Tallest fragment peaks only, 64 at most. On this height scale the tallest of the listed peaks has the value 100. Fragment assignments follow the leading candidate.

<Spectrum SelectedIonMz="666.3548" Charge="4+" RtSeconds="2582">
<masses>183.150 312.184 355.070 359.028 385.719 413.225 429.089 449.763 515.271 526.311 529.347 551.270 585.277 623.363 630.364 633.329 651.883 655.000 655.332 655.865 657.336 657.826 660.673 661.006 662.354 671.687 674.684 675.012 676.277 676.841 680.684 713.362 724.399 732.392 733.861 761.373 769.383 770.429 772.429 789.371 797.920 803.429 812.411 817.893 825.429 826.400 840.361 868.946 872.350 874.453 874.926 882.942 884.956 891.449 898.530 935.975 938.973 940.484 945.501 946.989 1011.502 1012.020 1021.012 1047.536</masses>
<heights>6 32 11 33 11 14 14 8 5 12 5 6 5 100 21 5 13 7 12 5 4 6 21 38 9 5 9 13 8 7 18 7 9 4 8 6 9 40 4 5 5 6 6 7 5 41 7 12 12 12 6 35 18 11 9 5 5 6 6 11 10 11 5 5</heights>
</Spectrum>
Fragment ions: 413.225 is y3 +THR; 526.311 is y4 +L; 623.363 is y5 +P; 770.429 is y6 +F; 385.719 is y6++; 898.530 is y7 +K; 449.763 is y7++; 655.865 is y11++; 724.399 is y12++ +H; 713.362 is b6; 940.484 is b8 +VQ; 676.841 is b11++ +QFH; 733.861 is b12++ +N; 769.383 is b13++ +A; 826.400 is b14++ +N; 551.270 is b14+++; 882.942 is b15++ +I; 946.989 is b16++ +K; 680.684 is b17+++ +F; 817.893 is b14-NH3++; 1012.020 is b17-NH3++
Interpretation: DTKRPDVQQFHNANIKFPLTHR
ID confidence: 99%
Molecular formula: C118H184N38O33; Theoretical neutral mass: 2661.3888 Da; Precursor error: +0.5 ppm; Bond coverage: 12 of 21; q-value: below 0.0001; Residues the ladder does not order: D1-D6, V7-Q8, Q9-F10, T20-R22

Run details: This one is from Ectocarpus siliculosus. The study surveys histone post-translational modifications in the brown alga Ectocarpus by mass spectrometry of gel-purified histones. It combines this census with ChIP-seq and RNA-seq of sporophyte and gametophyte generations to relate histone marks to generation-biased gene expression. The deposited runs are identification runs. Recorded for this sample: strain: Ec32; material: histones from isolated nuclei; extract: acid-extracted histones, SDS-PAGE gel band, protease digest. Protein cleavage by trypsin. MS/MS on Q Exactive HF-X, fragmentation by HCD.